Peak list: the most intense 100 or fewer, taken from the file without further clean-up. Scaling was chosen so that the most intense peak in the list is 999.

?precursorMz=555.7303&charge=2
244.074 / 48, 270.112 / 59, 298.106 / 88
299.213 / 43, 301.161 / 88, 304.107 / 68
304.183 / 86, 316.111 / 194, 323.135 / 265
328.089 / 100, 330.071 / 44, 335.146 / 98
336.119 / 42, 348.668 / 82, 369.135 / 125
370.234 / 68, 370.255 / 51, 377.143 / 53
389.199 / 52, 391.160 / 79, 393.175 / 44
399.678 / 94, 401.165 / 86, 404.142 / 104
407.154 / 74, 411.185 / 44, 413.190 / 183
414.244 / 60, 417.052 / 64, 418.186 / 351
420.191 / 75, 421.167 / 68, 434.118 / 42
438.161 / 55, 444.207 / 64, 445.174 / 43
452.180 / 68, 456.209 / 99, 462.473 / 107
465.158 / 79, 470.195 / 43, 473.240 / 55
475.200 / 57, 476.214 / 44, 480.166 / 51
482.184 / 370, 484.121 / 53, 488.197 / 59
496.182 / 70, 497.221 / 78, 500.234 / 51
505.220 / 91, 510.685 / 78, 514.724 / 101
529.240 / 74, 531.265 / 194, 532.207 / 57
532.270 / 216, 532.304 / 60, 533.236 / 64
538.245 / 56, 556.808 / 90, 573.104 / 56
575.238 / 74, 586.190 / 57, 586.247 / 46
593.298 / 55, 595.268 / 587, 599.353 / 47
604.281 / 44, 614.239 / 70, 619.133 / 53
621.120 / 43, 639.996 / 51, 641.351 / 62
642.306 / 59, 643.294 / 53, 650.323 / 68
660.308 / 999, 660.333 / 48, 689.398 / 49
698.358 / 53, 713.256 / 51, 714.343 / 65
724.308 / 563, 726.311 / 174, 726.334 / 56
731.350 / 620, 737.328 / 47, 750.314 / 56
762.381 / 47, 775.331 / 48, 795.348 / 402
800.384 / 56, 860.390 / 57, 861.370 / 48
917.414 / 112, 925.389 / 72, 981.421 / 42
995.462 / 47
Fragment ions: 660.308 (y5-CH4SO), 731.350 (y6-CH4SO), 595.268 (y4), 724.308 (y5), 795.348 (y6), 482.184 (y3), 418.186 (y3-CH4SO), 316.111 (b3), 531.265 (y4-CH4SO), 369.135 (b4-H2O), 917.414 (y8-CH4SO), 335.146 (y2), 298.106 (b3-H2O), 465.158 (y3-NH3), 860.390 (y7-CH4SO), 981.421 (y8)
Peptide call: EGEAEIM(+15.99)C(+57.02)R
Probability correct: 99%
Modified residues: oxidation on M7 and carbamidomethylation on C8 | Molecular formula: C42H71N13O18S2 | Precursor mass error: -1.9 ppm | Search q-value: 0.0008 | Order not fixed by the main ion series: G2-E3, C8-R9

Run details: Enzymatic digestion was performed using trypsin. MS instrument: timsTOF Pro.